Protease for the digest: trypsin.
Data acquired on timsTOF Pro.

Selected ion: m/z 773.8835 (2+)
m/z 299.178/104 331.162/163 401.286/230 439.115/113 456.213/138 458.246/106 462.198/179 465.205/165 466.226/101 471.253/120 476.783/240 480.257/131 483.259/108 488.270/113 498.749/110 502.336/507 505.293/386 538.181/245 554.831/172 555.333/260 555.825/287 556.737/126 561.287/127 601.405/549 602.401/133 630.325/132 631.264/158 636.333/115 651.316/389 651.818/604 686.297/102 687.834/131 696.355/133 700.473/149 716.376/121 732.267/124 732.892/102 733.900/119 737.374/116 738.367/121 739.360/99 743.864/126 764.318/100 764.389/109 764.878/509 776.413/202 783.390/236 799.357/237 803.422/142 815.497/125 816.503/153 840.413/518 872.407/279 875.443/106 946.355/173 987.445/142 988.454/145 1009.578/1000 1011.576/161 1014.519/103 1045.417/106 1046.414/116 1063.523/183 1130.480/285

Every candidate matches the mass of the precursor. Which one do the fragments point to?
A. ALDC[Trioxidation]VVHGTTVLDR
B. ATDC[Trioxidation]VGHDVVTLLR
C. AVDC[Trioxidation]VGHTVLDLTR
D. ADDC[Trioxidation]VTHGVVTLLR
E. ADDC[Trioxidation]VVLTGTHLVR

Selected: B, ATDC[Trioxidation]VGHDVVTLLR.

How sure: good, 90%
Fragment matches: 401.29 is y3, 439.12 is b4, 476.78 is y8(2+), 502.34 is y4, 505.29 is y9(2+), 538.18 is b5, 554.83 is y10(2+), 601.41 is y5, 630.33 is y11(2+), 687.83 is y12(2+), 700.47 is y6, 732.27 is b7, 738.37 is y13(2+), 764.88 is prec-18(2+), 815.50 is y7, 946.36 is b9, 1009.58 is y9, 1045.42 is b10, 1046.41 is b10+i